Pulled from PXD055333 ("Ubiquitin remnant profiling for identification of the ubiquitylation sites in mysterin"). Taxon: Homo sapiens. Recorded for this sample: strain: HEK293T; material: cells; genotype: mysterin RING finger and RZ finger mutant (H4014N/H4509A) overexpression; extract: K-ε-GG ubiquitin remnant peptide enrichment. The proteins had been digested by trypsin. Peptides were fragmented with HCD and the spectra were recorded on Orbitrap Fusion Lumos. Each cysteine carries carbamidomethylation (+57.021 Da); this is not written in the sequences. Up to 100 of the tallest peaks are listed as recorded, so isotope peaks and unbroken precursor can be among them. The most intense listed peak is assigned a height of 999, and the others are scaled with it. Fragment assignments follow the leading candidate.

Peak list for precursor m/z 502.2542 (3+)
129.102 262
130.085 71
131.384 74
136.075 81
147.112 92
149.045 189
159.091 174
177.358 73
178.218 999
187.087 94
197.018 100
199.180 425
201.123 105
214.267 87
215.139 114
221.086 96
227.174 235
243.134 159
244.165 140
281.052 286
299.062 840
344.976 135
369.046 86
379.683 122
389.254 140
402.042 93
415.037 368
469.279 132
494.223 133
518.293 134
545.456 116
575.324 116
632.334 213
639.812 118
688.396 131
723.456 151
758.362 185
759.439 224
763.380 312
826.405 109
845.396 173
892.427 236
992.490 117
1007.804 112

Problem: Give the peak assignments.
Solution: 129.102 y1-H2O | 130.085 y1-NH3 | 147.112 y1 | 159.091 immonium W | 199.180 a2 | 227.174 b2 | 389.254 y2 | 518.293 y3 | 632.334 y4 | 763.380 y5 | 892.427 y6

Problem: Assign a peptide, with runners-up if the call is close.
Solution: ILEAWEMNEK[GG]K (confident, 99%)

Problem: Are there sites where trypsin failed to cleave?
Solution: It has none.

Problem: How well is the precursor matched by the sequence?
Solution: Theory gives m/z 502.2537; the error is then +1.1 ppm.

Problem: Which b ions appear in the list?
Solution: b2.

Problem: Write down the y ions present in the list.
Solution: y1, y2, y3, y4, y5 and y6.